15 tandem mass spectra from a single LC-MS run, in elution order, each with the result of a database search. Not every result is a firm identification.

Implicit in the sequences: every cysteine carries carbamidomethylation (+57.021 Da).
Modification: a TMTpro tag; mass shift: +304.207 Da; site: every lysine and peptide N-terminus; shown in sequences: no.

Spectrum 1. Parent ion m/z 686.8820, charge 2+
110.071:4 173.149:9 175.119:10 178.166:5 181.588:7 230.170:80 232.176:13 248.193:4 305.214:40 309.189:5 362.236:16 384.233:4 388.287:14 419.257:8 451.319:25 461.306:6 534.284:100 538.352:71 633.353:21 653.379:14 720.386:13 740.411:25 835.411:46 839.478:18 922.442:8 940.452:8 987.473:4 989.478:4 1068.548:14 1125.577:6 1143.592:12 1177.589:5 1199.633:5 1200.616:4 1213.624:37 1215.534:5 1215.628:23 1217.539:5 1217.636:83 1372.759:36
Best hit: GGDVSDSK (0.99)
Mods: only the fixed ones | Elemental formula: C45[13C]14H99N11[15N]4O21 | Bond coverage: 7 of 7
Fragment matches: tag ion at 305.214, b(1)+ at 362.236, b(2)+ at 419.257, y(1)+ at 451.319, b(3)+ at 534.284, y(2)+ at 538.352, b(4)+ at 633.353, y(3)+ at 653.379, b(5)+ at 720.386, y(4)+ at 740.411, b(6)+ at 835.411, y(5)+ at 839.478, b(7)+ at 922.442, parent+ at 1372.759

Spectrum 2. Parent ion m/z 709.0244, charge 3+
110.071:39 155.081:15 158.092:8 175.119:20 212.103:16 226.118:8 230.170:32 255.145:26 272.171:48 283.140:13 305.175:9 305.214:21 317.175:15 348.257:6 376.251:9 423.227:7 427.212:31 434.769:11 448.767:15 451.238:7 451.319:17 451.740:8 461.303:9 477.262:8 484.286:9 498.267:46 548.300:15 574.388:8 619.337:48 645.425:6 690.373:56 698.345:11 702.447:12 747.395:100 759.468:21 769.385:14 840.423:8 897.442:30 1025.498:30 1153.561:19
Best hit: GDAAAGPGAGAGAGAAAEPEPR (0.99)
Mods: only the fixed ones | Elemental formula: C82[13C]7H142N26[15N]2O32 | Bond coverage: 14 of 21
Fragment matches: int GP at 155.081, y(1)-NH3+ at 158.092, y(1)+ at 175.119, int GPG at 212.103, int AGP at 226.118, y(2)-NH3+ at 255.145, y(2)+ at 272.171, int AGPG at 283.140, tag ion at 305.214, b(2)+ at 477.262, y(4)+ at 498.267, b(3)+ at 548.300, b(4)+ at 619.337, b(5)+ at 690.373, y(6)+ at 698.345, b(6)+ at 747.395, y(7)+ at 769.385, y(8)+ at 840.423, y(9)+ at 897.442, y(11)+ at 1025.498, y(13)+ at 1153.561

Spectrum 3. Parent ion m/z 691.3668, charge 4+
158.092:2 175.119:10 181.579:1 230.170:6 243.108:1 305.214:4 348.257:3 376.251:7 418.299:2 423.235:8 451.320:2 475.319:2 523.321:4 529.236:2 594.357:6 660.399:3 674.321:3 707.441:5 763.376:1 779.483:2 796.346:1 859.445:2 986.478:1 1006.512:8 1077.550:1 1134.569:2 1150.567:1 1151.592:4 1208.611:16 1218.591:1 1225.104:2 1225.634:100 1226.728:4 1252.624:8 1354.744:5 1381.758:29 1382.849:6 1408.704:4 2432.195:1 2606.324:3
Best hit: KGESQTDIEITREEDFTR (0.60)
Fragment matches: y(1)-NH3+ at 158.092, y(1)+ at 175.119, tag ion at 305.214, y(3)+ at 423.235, y(6)+ at 796.346, b(7)+ at 1354.744, y(11)+ at 1408.704

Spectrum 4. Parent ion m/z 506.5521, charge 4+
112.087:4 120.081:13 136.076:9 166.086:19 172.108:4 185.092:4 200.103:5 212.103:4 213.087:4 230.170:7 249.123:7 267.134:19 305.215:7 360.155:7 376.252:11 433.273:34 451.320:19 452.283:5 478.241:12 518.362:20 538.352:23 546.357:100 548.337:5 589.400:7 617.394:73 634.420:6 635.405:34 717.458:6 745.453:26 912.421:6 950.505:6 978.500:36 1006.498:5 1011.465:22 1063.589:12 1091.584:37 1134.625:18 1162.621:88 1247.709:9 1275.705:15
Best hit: RVCEEIAIIPSK (0.99)
Mods: only the fixed ones | Elemental formula: C77[13C]14H157N19[15N]4O25S | Bond coverage: 7 of 11
Fragment matches: immonium R-NH3 at 112.087, int PS at 185.092, tag ion at 305.215, y(1)+ at 451.320, y(2)+ at 538.352, y(3)-H2O+ at 617.394, y(3)+ at 635.405, a(5)+ at 950.505, b(5)+ at 978.500, a(6)+ at 1063.589, b(6)+ at 1091.584, a(7)+ at 1134.625, b(7)+ at 1162.621, a(8)+ at 1247.709, b(8)+ at 1275.705

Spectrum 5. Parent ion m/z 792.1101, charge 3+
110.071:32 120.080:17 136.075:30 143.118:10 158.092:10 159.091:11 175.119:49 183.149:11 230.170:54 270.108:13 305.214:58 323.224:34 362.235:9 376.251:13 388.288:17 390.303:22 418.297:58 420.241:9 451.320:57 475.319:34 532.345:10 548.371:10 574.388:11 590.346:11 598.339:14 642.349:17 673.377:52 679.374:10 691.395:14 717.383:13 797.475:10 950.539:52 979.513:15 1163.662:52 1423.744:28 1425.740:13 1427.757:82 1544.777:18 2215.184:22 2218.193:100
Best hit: LGPLGAPGEDGRPGPPGSIGIR (0.60)
Fragment matches: y(1)-NH3+ at 158.092, y(1)+ at 175.119, tag ion at 305.214, a(1)+ at 390.303, b(1)+ at 418.297, b(2)+ at 475.319, y(10)+ at 950.539, y(12)+ at 1163.662, y(16)-NH3+ at 1544.777

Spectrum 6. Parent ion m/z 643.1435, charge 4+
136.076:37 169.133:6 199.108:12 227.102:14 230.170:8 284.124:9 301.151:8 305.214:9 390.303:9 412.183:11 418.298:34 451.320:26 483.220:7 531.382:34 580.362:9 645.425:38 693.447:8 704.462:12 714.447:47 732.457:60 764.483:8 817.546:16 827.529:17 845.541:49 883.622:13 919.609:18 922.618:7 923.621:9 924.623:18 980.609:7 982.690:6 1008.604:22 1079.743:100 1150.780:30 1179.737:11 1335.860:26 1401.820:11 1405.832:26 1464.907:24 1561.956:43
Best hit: LINSLYPEGQAPVKK (0.99)
Mods: only the fixed ones | Elemental formula: C100[13C]21H200N22[15N]6O31 | Bond coverage: 13 of 14
Fragment matches: immonium Y at 136.076, int PE-CO at 199.108, int PE at 227.102, int PEG at 284.124, tag ion at 305.214, a(1)+ at 390.303, int PEGQ at 412.183, b(1)+ at 418.298, y(1)+ at 451.320, int PEGQA at 483.220, b(2)+ at 531.382, b(3)+ at 645.425, a(4)+ at 704.462, b(4)-H2O+ at 714.447, b(4)+ at 732.457, a(5)+ at 817.546, b(5)-H2O+ at 827.529, b(5)+ at 845.541, y(2)+ at 883.622, a(6)+ at 980.609, y(3)+ at 982.690, b(6)+ at 1008.604, y(4)+ at 1079.743, y(5)+ at 1150.780, y(7)+ at 1335.860, y(8)+ at 1464.907, y(9)+ at 1561.956

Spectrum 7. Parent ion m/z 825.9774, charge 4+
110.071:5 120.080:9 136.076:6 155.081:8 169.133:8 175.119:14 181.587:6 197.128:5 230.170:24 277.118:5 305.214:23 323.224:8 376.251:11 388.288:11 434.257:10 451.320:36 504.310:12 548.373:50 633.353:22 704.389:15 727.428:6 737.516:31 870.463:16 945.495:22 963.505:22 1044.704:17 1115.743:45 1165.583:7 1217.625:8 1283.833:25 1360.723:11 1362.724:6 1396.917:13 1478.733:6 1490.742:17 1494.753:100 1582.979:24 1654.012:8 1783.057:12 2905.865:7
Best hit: KPPLAPALGEAEATGPVETSDLPK (0.90)
Mods: only the fixed ones | Elemental formula: C130[13C]21H249N29[15N]6O45 | Bond coverage: 10 of 23
Fragment matches: tag ion at 305.214, y(1)+ at 451.320, y(2)+ at 548.373, b(1)+ at 737.516, b(4)+ at 1044.704, b(5)+ at 1115.743, b(7)+ at 1283.833, b(8)+ at 1396.917, b(10)+ at 1582.979, b(11)+ at 1654.012, b(12)+ at 1783.057
Likely co-fragmented peptide: AQEATTGMAFEETIDENKFEK/4 at m/z 826.18, with b(2)+ at 504.310, b(3)+ at 633.353, b(4)+ at 704.389, y(3)+ at 727.428, b(7)+ at 963.505, b(9)+ at 1165.583

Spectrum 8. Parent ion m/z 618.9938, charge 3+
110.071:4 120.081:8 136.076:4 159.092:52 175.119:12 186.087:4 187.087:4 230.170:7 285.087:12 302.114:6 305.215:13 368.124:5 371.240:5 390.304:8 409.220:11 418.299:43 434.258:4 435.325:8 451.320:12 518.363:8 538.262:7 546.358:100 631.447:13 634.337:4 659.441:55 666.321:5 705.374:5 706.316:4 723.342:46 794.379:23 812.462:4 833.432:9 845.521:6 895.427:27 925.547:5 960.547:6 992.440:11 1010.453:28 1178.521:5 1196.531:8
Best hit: LQIWDTAGQESFR (0.99)
Mods: only the fixed ones | Elemental formula: C77[13C]7H128N20[15N]2O25 | Bond coverage: 11 of 12
Fragment matches: immonium F at 120.081, immonium W at 159.092, y(1)+ at 175.119, int GQ at 186.087, int WD at 302.114, tag ion at 305.215, a(1)+ at 390.304, y(3)+ at 409.220, b(1)+ at 418.299, a(2)+ at 518.363, y(4)+ at 538.262, b(2)+ at 546.358, a(3)+ at 631.447, b(3)+ at 659.441, y(5)+ at 666.321, y(6)-NH3+ at 706.316, y(6)+ at 723.342, y(7)+ at 794.379, b(4)+ at 845.521, y(8)+ at 895.427, b(5)+ at 960.547, y(9)-H2O+ at 992.440, y(9)+ at 1010.453, y(10)-H2O+ at 1178.521, y(10)+ at 1196.531
Likely co-fragmented peptide: EEAAAGVLEQAIPVR/3 at m/z 619.68, with y(3)+ at 371.240, b(3)+ at 634.337, b(4)+ at 705.374, y(7)+ at 812.462, b(6)+ at 833.432, y(8)+ at 925.547

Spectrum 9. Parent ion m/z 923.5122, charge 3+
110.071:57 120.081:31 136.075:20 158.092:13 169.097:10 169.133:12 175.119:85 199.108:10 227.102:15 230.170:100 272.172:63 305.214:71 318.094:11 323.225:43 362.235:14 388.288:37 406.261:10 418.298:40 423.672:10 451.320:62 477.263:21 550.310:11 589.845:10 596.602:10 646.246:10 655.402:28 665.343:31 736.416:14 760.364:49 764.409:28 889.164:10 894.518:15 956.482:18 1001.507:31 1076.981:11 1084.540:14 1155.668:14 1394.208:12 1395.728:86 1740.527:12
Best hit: GDTSVLKPTLM(ox)AAVPEIMDR (0.90)
Mods: oxidation on M11 | Elemental formula: C108[13C]14H208N26[15N]4O37S2 | Bond coverage: 8 of 19
Fragment matches: y(1)-NH3+ at 158.092, y(1)+ at 175.119, tag ion at 305.214, b(1)+ at 362.235, b(2)+ at 477.263, a(3)+ at 550.310, b(7)++ at 655.402, b(4)+ at 665.343, a(5)+ at 736.416, y(6)+ at 760.364, b(5)+ at 764.409, y(9)+ at 1001.507, y(10)-CH4SO+ at 1084.540, y(13)-CH4SO+ at 1395.728

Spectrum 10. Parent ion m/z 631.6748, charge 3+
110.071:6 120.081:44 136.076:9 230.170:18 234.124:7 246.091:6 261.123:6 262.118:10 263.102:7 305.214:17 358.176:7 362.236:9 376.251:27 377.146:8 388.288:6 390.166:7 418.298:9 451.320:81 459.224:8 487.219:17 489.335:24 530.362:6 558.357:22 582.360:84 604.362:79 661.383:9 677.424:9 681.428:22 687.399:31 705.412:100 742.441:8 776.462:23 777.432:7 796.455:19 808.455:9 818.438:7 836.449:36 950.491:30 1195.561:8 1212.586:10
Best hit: ALDTMNFDVMK (0.99)
Mods: only the fixed ones | Elemental formula: C71[13C]14H139N15[15N]4O24S2 | Bond coverage: 10 of 10
Fragment matches: immonium F at 120.081, int NF-CO at 234.124, int MN at 246.091, int NF at 262.118, int FD at 263.102, tag ion at 305.214, b(1)+ at 376.251, int NFD at 377.146, y(1)+ at 451.320, b(2)+ at 489.335, y(2)+ at 582.360, b(3)+ at 604.362, y(3)+ at 681.428, b(4)-H2O+ at 687.399, b(4)+ at 705.412, y(4)+ at 796.455, a(5)+ at 808.455, b(5)-H2O+ at 818.438, b(5)+ at 836.449, b(6)+ at 950.491, b(8)-NH3+ at 1195.561, b(8)+ at 1212.586

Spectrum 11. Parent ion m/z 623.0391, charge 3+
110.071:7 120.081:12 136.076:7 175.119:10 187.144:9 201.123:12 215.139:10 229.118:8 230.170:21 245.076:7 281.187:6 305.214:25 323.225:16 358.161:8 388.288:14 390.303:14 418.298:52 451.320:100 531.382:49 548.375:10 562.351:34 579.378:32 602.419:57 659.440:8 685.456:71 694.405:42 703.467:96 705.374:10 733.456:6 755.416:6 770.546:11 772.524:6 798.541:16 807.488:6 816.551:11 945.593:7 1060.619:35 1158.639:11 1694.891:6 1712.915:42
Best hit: ILATIEDLDQK (0.99)
Mods: only the fixed ones | Elemental formula: C71[13C]14H145N15[15N]4O26 | Bond coverage: 10 of 10
Fragment matches: int TI-CO at 187.144, int DL-CO at 201.123, int TI at 215.139, int DL at 229.118, int ED at 245.076, tag ion at 305.214, int IED at 358.161, a(1)+ at 390.303, b(1)+ at 418.298, y(1)+ at 451.320, b(2)+ at 531.382, y(2)-NH3+ at 562.351, y(2)+ at 579.378, b(3)+ at 602.419, b(4)-H2O+ at 685.456, y(3)+ at 694.405, b(4)+ at 703.467, b(5)-H2O+ at 798.541, y(4)+ at 807.488, b(5)+ at 816.551, b(6)+ at 945.593, b(7)+ at 1060.619

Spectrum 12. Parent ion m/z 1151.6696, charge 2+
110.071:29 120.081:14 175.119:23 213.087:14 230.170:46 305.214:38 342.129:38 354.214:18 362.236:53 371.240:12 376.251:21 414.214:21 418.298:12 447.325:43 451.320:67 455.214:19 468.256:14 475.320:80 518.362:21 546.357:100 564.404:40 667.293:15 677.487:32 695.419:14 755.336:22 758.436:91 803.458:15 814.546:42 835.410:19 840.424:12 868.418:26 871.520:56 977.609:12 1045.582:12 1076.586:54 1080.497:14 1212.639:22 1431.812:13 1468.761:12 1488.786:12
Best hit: GLAPDLPEDLYHLIK (0.99)
Mods: only the fixed ones | Elemental formula: C95[13C]14H174N20[15N]4O29 | Bond coverage: 11 of 14
Fragment matches: immonium H at 110.071, int PD at 213.087, tag ion at 305.214, int PED at 342.129, b(1)+ at 362.236, int LYH at 414.214, a(2)+ at 447.325, y(1)+ at 451.320, int DLPE at 455.214, b(2)+ at 475.320, a(3)+ at 518.362, b(3)+ at 546.357, y(2)+ at 564.404, int PDLPED at 667.293, y(3)+ at 677.487, int PEDLYH at 755.336, b(5)+ at 758.436, y(4)+ at 814.546, b(6)+ at 871.520, y(5)+ at 977.609, b(9)+ at 1212.639, y(9)+ at 1431.812, b(11)+ at 1488.786

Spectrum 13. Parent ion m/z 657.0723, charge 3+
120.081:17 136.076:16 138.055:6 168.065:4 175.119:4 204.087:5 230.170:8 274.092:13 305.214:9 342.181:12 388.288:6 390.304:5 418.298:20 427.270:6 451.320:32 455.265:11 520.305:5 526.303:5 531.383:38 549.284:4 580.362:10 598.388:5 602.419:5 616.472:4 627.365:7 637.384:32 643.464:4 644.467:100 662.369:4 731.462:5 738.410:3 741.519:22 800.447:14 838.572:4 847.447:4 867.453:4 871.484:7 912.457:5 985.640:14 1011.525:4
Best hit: IIIPPFLAYGEK (0.99)
Mods: only the fixed ones | Elemental formula: C84[13C]14H155N15[15N]4O22 | Bond coverage: 11 of 11
Fragment matches: immonium F at 120.081, immonium Y at 136.076, tag ion at 305.214, int PPF at 342.181, a(1)+ at 390.304, b(1)+ at 418.298, y(1)+ at 451.320, int IPPF at 455.265, int PPFLA at 526.303, b(2)+ at 531.383, y(2)+ at 580.362, a(3)+ at 616.472, y(3)+ at 637.384, b(3)+ at 644.467, b(4)+ at 741.519, y(4)+ at 800.447, b(5)+ at 838.572, y(5)+ at 871.484, b(6)+ at 985.640
Likely co-fragmented peptide: DEINALVQELGFYR/3 at m/z 657.69, with y(1)+ at 175.119, b(2)+ at 549.284, b(3)+ at 662.369, b(5)+ at 847.447, y(7)+ at 912.457, y(8)+ at 1011.525

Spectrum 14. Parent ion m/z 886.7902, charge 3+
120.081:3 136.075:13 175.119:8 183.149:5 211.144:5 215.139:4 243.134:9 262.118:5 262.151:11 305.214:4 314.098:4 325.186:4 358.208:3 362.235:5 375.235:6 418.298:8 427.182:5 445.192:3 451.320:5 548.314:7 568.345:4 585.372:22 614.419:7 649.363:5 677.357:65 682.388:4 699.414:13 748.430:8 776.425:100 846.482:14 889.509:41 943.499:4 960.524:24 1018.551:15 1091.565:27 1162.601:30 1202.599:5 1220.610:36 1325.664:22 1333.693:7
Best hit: GWEVLESDLYAMNFNPIISR (0.99)
Mods: only the fixed ones | Elemental formula: C115[13C]7H185N27[15N]2O35S | Bond coverage: 17 of 19
Fragment matches: immonium F at 120.081, immonium Y at 136.075, y(1)+ at 175.119, int PI-CO at 183.149, int PI at 211.144, int LE-CO at 215.139, int LE at 243.134, int NF at 262.118, y(2)+ at 262.151, tag ion at 305.214, int NPI at 325.186, y(3)-NH3+ at 358.208, b(1)+ at 362.235, y(3)+ at 375.235, int LESD at 445.192, b(2)+ at 548.314, y(5)-NH3+ at 568.345, y(5)+ at 585.372, a(3)+ at 649.363, b(3)+ at 677.357, y(6)-NH3+ at 682.388, y(6)+ at 699.414, a(4)+ at 748.430, b(4)+ at 776.425, y(7)+ at 846.482, b(5)+ at 889.509, y(8)-NH3+ at 943.499, y(8)+ at 960.524, b(6)+ at 1018.551, y(9)+ at 1091.565, y(10)+ at 1162.601, b(8)-H2O+ at 1202.599, b(8)+ at 1220.610, y(11)+ at 1325.664, b(9)+ at 1333.693

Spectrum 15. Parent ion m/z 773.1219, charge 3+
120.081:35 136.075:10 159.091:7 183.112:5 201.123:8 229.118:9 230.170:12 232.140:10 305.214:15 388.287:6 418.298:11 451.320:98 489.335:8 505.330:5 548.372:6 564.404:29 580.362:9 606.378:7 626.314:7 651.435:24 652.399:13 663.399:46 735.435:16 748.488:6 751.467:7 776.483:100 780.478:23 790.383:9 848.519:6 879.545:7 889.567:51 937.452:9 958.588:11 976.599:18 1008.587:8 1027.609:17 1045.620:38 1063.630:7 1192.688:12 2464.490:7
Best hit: SLTGLLSSFVEVESIK (0.99)
Mods: only the fixed ones | Elemental formula: C93[13C]14H179N19[15N]4O32 | Bond coverage: 13 of 15
Fragment matches: immonium F at 120.081, int LS-H2O at 183.112, int LS at 201.123, int VE at 229.118, tag ion at 305.214, y(1)+ at 451.320, b(2)+ at 505.330, y(2)+ at 564.404, b(3)+ at 606.378, y(3)+ at 651.435, b(4)+ at 663.399, a(5)+ at 748.488, b(5)+ at 776.483, y(4)+ at 780.478, y(5)+ at 879.545, b(6)+ at 889.567, b(7)-H2O+ at 958.588, b(7)+ at 976.599, y(6)+ at 1008.587, b(8)-H2O+ at 1045.620, b(8)+ at 1063.630, b(9)-H2O+ at 1192.688

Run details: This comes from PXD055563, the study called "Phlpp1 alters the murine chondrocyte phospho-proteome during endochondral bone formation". Sample: Mus musculus. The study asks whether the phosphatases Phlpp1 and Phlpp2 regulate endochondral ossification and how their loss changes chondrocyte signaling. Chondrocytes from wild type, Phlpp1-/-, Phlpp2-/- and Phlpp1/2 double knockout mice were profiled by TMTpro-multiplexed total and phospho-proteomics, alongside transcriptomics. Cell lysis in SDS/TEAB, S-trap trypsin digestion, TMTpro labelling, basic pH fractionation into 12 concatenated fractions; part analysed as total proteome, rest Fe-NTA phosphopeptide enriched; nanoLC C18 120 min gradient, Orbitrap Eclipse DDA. Conditions of this sample: material: chondrocytes; extract: total protein (unenriched); fraction: 08. Protein digestion was performed with trypsin.